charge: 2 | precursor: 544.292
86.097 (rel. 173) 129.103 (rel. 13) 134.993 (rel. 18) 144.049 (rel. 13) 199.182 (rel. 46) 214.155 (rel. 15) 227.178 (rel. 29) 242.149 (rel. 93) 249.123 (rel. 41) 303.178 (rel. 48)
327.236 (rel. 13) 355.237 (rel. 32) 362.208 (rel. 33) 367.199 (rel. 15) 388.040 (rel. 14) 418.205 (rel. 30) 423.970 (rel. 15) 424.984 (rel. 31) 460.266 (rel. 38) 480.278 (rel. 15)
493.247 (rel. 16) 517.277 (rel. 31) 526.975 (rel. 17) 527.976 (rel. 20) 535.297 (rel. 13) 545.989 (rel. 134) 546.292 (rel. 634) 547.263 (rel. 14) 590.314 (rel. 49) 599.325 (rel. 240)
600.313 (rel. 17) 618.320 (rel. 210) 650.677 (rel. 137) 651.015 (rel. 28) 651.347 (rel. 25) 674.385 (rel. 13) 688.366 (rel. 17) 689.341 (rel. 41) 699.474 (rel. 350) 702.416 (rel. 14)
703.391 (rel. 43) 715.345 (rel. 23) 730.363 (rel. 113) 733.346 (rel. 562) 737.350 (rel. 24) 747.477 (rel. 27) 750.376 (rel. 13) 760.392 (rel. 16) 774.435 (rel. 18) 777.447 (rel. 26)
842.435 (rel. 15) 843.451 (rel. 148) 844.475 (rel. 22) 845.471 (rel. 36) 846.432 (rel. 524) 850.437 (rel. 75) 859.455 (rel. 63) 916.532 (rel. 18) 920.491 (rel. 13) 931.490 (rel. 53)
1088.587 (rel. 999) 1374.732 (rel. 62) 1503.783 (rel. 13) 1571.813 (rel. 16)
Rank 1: AGILDTVDQR
Confidence: near certain
Not ruled out: nothing close
PTMs: none; Elemental formula: C45H78N14O17; Explained intensity: 31%; Cleavages seen: 6 of 9; Observed mass: 1086.569 Da; Residues whose order the peaks leave open: A1-I3, Q9-R10
Annotated peaks:
86.097 (rel. 173)[imm L/I] 129.103 (rel. 13)[unassigned] 134.993 (rel. 18)[unassigned] 144.049 (rel. 13)[unassigned] 199.182 (rel. 46)[unassigned] 214.155 (rel. 15)[a3] 227.178 (rel. 29)[unassigned] 242.149 (rel. 93)[b3] 249.123 (rel. 41)[unassigned] 303.178 (rel. 48)[y2]
327.236 (rel. 13)[unassigned] 355.237 (rel. 32)[b4] 362.208 (rel. 33)[unassigned] 367.199 (rel. 15)[unassigned] 388.040 (rel. 14)[unassigned] 418.205 (rel. 30)[y3] 423.970 (rel. 15)[unassigned] 424.984 (rel. 31)[unassigned] 460.266 (rel. 38)[unassigned] 480.278 (rel. 15)[unassigned]
493.247 (rel. 16)[unassigned] 517.277 (rel. 31)[y4] 526.975 (rel. 17)[unassigned] 527.976 (rel. 20)[unassigned] 535.297 (rel. 13)[unassigned] 545.989 (rel. 134)[unassigned] 546.292 (rel. 634)[unassigned] 547.263 (rel. 14)[unassigned] 590.314 (rel. 49)[unassigned] 599.325 (rel. 240)[unassigned]
600.313 (rel. 17)[y5-H2O] 618.320 (rel. 210)[y5] 650.677 (rel. 137)[unassigned] 651.015 (rel. 28)[unassigned] 651.347 (rel. 25)[unassigned] 674.385 (rel. 13)[unassigned] 688.366 (rel. 17)[unassigned] 689.341 (rel. 41)[unassigned] 699.474 (rel. 350)[unassigned] 702.416 (rel. 14)[unassigned]
703.391 (rel. 43)[unassigned] 715.345 (rel. 23)[y6-H2O] 730.363 (rel. 113)[unassigned] 733.346 (rel. 562)[y6] 737.350 (rel. 24)[unassigned] 747.477 (rel. 27)[unassigned] 750.376 (rel. 13)[unassigned] 760.392 (rel. 16)[unassigned] 774.435 (rel. 18)[unassigned] 777.447 (rel. 26)[unassigned]
842.435 (rel. 15)[unassigned] 843.451 (rel. 148)[unassigned] 844.475 (rel. 22)[unassigned] 845.471 (rel. 36)[unassigned] 846.432 (rel. 524)[y7] 850.437 (rel. 75)[unassigned] 859.455 (rel. 63)[unassigned] 916.532 (rel. 18)[unassigned] 920.491 (rel. 13)[unassigned] 931.490 (rel. 53)[unassigned]
1088.587 (rel. 999)[unassigned] 1374.732 (rel. 62)[unassigned] 1503.783 (rel. 13)[unassigned] 1571.813 (rel. 16)[unassigned]

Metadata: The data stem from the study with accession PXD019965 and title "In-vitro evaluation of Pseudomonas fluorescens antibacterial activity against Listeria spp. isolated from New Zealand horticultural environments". Sample: Pseudomonas fluorescens. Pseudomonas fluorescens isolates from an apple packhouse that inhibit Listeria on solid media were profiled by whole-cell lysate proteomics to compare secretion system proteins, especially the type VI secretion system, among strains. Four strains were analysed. Sample conditions: material: cells; medium: BHI broth; time: 24 h growth; extract: whole-cell lysate, tryptic digest. The enzyme used for digestion was trypsin. The measurements were made on TripleTOF 6600.